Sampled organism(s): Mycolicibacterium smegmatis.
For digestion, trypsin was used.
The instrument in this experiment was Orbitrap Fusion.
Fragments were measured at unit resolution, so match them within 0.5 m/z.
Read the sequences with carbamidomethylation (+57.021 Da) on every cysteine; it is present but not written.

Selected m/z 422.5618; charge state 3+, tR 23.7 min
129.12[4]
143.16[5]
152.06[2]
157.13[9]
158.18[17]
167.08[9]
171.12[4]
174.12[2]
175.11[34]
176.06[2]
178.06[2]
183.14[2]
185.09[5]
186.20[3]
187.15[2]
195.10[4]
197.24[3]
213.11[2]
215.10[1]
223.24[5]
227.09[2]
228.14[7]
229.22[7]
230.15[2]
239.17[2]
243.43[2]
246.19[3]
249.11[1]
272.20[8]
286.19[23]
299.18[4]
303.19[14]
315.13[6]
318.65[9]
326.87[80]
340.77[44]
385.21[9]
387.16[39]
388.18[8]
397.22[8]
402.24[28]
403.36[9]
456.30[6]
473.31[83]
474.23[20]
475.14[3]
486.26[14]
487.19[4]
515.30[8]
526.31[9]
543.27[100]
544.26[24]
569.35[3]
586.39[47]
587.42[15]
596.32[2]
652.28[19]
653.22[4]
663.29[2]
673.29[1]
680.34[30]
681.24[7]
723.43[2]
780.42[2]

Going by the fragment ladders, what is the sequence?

Precursor neutral mass is 1264.664 Da (m/z 422.5618, charge state 3+).

y series from the C-terminal end, starting value H2O + H+ (19.018):
y1 175.11: +156.09 = R
y2 246.19: +71.08 = A
y3 303.19: +57.00 = G
y4 402.24: +99.05 = V
y5 473.31: +71.07 = A
y6 586.39: +113.08 = L/I
y7 723.43: +137.04 = H
y8 780.42: +56.99 = G
End of the y ladder to MH+: 485.25 = a gap (residues unknown)

b ions in order from the N-terminus, measured from a proton (1.007):
b2 272.20: +271.19 = perhaps D + R (order unknown)
b3 387.16: +114.96 = D
b4 486.26: +99.10 = V
b5 543.27: +57.01 = G
b6 680.34: +137.07 = H

Together the steps give <gap 271.19>DVGHLAVGAR, with each open stretch written as its mass. L stands for leucine or isoleucine, which have the same mass.

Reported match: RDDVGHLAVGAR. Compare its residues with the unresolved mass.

RD accounts for the 271.19 gap (calc. 271.128).
Total: 1264.664 Da calculated, 1264.664 Da from the precursor.

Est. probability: 99%
Identified fragments: 543.27 is b5, 473.31 is y5, 586.39 is y6, 340.77 is b6++, 387.16 is b3, 175.11 is y1, 680.34 is b6, 402.24 is y4, 544.26 is b5 isotope, 286.19 is y3-NH3, 474.23 is y5 isotope, 158.18 is y1-NH3, 587.42 is y6 isotope, 486.26 is b4, 303.19 is y3, 385.21 is y4-NH3, 403.36 is y4 isotope, 157.13 is y1-H2O, 526.31 is b5-NH3, 272.20 is b2, 515.30 is a5, 397.22 is b7++, 229.22 is y2-NH3, 681.24 is b6 isotope, 456.30 is y5-NH3, 487.19 is b4 isotope, 129.12 is a1, 569.35 is y6-NH3, 246.19 is y2, 780.42 is y8, 723.43 is y7